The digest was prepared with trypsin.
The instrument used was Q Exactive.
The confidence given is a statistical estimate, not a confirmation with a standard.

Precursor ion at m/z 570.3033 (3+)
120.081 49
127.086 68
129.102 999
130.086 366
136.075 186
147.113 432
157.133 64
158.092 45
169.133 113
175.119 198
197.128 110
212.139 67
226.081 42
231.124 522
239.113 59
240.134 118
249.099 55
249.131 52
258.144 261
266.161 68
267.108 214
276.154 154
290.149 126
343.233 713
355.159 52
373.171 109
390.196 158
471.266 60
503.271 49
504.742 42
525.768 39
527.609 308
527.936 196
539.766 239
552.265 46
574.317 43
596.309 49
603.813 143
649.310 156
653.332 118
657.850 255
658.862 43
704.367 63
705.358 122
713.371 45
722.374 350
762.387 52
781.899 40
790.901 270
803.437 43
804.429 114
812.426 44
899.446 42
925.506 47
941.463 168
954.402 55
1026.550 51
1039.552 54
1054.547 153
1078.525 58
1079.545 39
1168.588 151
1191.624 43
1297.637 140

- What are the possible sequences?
  1. KHEGVERDLAALNEK (99%)

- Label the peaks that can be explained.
  147.113: y1
276.154: y2
390.196: y3
574.317: y5
657.850: y12++
722.374: y13++
790.901: y14++
266.161: b2
603.813: b11++
781.899: b14++
129.102: y1-H2O
130.086: y1-NH3
258.144: y2-H2O
373.171: y3-NH3
713.371: y13-H2O++
249.131: b2-NH3

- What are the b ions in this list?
  b2, b11 and b14.

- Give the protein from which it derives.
  Uncharacterized protein (DPMN_194383, A0A9D3Y057), residues 179 to 193.